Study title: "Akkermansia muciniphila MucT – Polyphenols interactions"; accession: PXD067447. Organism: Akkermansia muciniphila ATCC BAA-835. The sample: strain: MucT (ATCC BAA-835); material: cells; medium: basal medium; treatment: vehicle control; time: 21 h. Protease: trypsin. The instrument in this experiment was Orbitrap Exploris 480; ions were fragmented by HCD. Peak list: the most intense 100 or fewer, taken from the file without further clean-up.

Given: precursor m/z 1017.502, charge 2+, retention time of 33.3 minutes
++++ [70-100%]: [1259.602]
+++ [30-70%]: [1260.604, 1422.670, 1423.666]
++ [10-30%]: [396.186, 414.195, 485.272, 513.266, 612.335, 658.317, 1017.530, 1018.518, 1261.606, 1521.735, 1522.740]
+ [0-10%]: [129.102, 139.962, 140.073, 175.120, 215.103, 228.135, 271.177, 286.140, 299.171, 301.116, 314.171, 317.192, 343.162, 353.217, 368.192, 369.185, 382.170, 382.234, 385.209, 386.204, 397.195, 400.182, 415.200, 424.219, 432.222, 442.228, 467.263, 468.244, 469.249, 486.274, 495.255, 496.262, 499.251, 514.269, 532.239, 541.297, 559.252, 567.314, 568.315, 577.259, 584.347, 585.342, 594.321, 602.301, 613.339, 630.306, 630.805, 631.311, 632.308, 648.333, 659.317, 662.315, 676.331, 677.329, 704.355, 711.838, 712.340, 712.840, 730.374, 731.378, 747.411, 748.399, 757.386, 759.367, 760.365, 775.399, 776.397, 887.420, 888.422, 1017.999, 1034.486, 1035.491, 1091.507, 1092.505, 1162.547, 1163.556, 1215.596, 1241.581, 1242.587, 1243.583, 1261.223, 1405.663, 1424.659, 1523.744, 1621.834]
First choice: AGGLDVVYPAGFQTPEDAAR [0.99]
PTMs: none
Formula: C90H136N24O30
Intensity explained: 79%
Bond coverage: 14 of 19
Protein match: Methylmalonyl-CoA mutase (Amuc_1984, B2UNS9)
Neutral mass: 2032.989 Da
Order taken from the database: A1-L4, P15-E16
Annotation:
| m/z | ion |
|---|---|
| 175.120 | y1 |
| 317.192 | y3 |
| 432.222 | y4 |
| 658.317 | y6 |
| 759.367 | y7 |
| 887.420 | y8 |
| 1034.486 | y9 |
| 1091.507 | y10 |
| 1162.547 | y11 |
| 1259.602 | y12 |
| 630.306 | y12(2+) |
| 1422.670 | y13 |
| 711.838 | y13(2+) |
| 1521.735 | y14 |
| 299.171 | b4 |
| 414.195 | b5 |
| 513.266 | b6 |
| 612.335 | b7 |
| 775.399 | b8 |
| 1241.581 | y12-H2O |
| 1242.587 | y12-NH3 |
| 1405.663 | y13-NH3 |
| 396.186 | b5-H2O |
| 495.255 | b6-H2O |
| 594.321 | b7-H2O |
| 757.386 | b8-H2O |
| 271.177 | a4 |
| 386.204 | a5 |
| 485.272 | a6 |
| 215.103 | int(DV) |
| 228.135 | int(GGL) |
| 286.140 | int(GLD) |
| 314.171 | int(DVV) |
| 343.162 | int(GGLD) |
| 385.209 | int(GLDV) |
| 415.200 | b5 M+1 |
| 486.274 | a6 M+1 |
| 496.262 | b6-H2O M+1 |
| 514.269 | b6 M+1 |
| 613.339 | b7 M+1 |
| 630.805 | y12(2+) M+1 |
| 631.311 | y12(2+) M+2 |
| 659.317 | y6 M+1 |
| 712.340 | y13(2+) M+1 |
| 712.840 | y13(2+) M+2 |
| 760.365 | y7 M+1 |
| 776.397 | b8 M+1 |
| 888.422 | y8 M+1 |
| 1035.491 | y9 M+1 |
| 1092.505 | y10 M+1 |
| 1163.556 | y11 M+1 |
| 1243.583 | y12-NH3 M+1 |
| 1260.604 | y12 M+1 |
| 1261.606 | y12 M+2 |
| 1423.666 | y13 M+1 |
| 1424.659 | y13 M+2 |
| 1522.740 | y14 M+1 |
| 1523.744 | y14 M+2 |